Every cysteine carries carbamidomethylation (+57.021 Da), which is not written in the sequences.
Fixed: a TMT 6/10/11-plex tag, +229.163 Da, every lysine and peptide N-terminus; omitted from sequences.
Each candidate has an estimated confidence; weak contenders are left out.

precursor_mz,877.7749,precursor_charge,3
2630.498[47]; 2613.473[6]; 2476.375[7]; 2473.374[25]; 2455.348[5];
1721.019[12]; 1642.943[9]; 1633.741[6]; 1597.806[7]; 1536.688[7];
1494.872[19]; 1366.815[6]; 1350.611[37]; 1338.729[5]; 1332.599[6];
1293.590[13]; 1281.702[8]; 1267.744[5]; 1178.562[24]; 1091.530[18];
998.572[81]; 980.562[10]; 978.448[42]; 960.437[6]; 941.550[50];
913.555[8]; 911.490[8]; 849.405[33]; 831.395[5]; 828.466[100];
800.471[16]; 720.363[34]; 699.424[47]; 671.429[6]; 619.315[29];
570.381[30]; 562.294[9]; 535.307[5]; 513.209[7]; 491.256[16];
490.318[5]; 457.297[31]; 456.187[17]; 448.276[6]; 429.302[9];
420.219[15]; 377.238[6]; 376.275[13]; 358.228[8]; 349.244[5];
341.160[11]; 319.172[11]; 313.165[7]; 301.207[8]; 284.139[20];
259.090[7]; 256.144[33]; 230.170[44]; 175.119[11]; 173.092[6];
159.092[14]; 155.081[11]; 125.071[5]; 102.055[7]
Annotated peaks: 102.055 -> imm E, 155.081 -> int(GP), 159.092 -> imm W, 173.092 -> int(AT), 175.119 -> y1+, 230.170 -> intact tag, 256.144 -> int(PW-CO), 259.090 -> int(EE), 284.139 -> int(PW), 301.207 -> b1+, 319.172 -> y3+, 341.160 -> int(GPW), 358.228 -> b2+, 420.219 -> y4+, 429.302 -> a3+, 456.187 -> int(PWGD), 457.297 -> b3+, 491.256 -> y5+, 562.294 -> y6+, 570.381 -> b4+, 619.315 -> y7+, 671.429 -> a5+, 699.424 -> b5+, 720.363 -> y8+, 800.471 -> a6+, 828.466 -> b6+, 831.395 -> y9-H2O+, 849.405 -> y9+, 913.555 -> a7+, 941.550 -> b7+, 960.437 -> y10-H2O+, 978.448 -> y10+, 980.562 -> b8-H2O+, 998.572 -> b8+, 1091.530 -> y11+, 1178.562 -> y12+, 1281.702 -> b10+, 1293.590 -> y13+, 1332.599 -> y14-H2O+, 1338.729 -> b11+, 1350.611 -> y14+, 1536.688 -> y15+, 1633.741 -> y16+
Proposed sequence: AGVLEELGPWGDSLEETGAATGSR (high)
Modifications: only the fixed ones | Elemental formula: C110[13C]4H180N29[15N]O41 | Mass error: +0.1 ppm | Explained intensity: 81% | Backbone bonds with an ion: 22 of 23 | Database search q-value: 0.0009 | Protein: Protein AHNAK2 (AHNAK2, Q8IVF2) | Order taken from the database: G22-S23

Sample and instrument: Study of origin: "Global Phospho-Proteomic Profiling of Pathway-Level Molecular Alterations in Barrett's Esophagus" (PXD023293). Origin (species): Homo sapiens. The protease here was trypsin. Mass spectrometer used: Q Exactive HF-X. Charge deconvolution was applied to those fragments whose charge was readable.